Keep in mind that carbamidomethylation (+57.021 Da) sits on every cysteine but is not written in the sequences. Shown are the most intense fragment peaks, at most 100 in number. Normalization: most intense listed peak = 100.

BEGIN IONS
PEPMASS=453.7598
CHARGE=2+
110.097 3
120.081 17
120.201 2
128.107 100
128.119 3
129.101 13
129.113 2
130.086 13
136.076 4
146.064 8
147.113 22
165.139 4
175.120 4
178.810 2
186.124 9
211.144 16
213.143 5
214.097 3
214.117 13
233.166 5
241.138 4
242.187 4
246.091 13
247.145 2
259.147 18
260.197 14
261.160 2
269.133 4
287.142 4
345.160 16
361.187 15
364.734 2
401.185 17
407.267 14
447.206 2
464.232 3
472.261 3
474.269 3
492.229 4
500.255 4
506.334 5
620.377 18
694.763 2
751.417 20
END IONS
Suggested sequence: (+42.01)-LMNVFLK
Confidence in the match: strong
Could also be: nothing close
Modified residues: acetylation on the N-terminus
Elemental formula: C43H71N9O10S
Monoisotopic mass: 905.5045 Da
Precursor error: +0.6 ppm
Share of listed intensity explained: 84%
Bond coverage: 6 of 6
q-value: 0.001
Source protein: Complement C3 (C3, Q2UVX4)
Species: Bos taurus
Observed mass: 905.505 Da
Order not fixed by the main ion series: none
Peak labels: 120.08 immonium F, 128.11 a1, 129.10 y1-H2O, 130.09 y1-NH3, 147.11 y1, 186.12 int NV-CO, 214.12 int NV, 233.17 int FL-CO, 242.19 y2-H2O, 246.09 int MN, 247.15 int VF, 259.15 a2, 260.20 y2, 261.16 int FL, 269.13 b2-H2O, 287.14 b2, 345.16 int MNV, 361.19 int NVF, 401.19 b3, 407.27 y3, 472.26 a4, 474.27 int NVFL, 492.23 int MNVF, 500.26 b4, 506.33 y4, 620.38 y5, 751.42 y6

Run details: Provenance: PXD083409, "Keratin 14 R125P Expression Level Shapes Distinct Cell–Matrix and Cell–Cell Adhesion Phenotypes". The sample was prepared from Homo sapiens. Conditions of this sample: material: integrin adhesion complexes from keratinocytes; time: 72 h culture; extract: DTBP-crosslinked integrin adhesion complex isolation, in-gel trypsin digestion. The proteins were cleaved with trypsin. The experiment used Q Exactive HF as its mass spectrometer.